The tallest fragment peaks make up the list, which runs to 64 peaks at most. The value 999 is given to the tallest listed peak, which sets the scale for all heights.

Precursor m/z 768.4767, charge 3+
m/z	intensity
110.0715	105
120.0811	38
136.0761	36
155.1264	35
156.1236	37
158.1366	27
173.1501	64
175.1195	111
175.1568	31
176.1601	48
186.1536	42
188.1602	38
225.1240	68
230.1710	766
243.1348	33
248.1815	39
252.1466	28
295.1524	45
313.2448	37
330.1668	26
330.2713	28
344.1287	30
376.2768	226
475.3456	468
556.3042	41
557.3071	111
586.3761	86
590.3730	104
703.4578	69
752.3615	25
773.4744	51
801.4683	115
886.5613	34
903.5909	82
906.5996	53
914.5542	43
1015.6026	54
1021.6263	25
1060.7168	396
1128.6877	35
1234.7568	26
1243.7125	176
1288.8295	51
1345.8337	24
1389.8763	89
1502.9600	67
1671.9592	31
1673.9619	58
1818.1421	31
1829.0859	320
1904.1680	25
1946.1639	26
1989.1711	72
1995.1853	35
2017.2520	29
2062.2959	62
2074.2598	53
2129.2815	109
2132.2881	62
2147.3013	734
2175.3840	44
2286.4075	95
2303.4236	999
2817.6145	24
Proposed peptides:
1. [Acetyl]-SLSNK[TMT6plex]LTLDK[TMT6plex]LDVK[TMT6plex] - 99%
Modified residues: acetylation on the N-terminus, a TMT 6/10/11-plex tag on K5, a TMT 6/10/11-plex tag on K10 and a TMT 6/10/11-plex tag on K14
Monoisotopic mass: 2302.4080 Da
Mass error: +0.1 ppm
Share of listed intensity explained: 61%
Backbone bonds with an ion: 11 of 13
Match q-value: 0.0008
Measured neutral mass: 2302.408 Da
Peak identities: {"2303.4236": "parent", "230.1710": "tag ion", "475.3456": "y2", "1060.7168": "y5", "1829.0859": "b12", "376.2768": "y1", "1243.7125": "b9", "801.4683": "b5", "590.3730": "y3", "1389.8763": "y8", "586.3761": "LDK[TMT6plex] internal", "703.4578": "y4", "225.1240": "b2-H2O", "1502.9600": "y9", "1015.6026": "b7", "773.4744": "a5", "1288.8295": "y7", "914.5542": "b6", "1128.6877": "b8", "886.5613": "a6", "243.1348": "b2", "330.1668": "b3"}

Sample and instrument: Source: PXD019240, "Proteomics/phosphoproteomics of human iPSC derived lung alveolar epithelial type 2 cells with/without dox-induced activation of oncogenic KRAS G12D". The sample was prepared from Homo sapiens. Recorded for this sample: strain: iPSC line with NKX2-1 GFP and SFTPC tdTomato reporters; material: iPSC-derived alveolar epithelial type 2 cells; genotype: doxycycline-inducible KRAS G12D in AAVS1; extract: whole proteome; tmt mix: doxycycline vs vehicle. Protease: trypsin. Run on Q Exactive HF-X. Processing: isotope clusters collapsed and converted to charge 1; other peaks left as measured.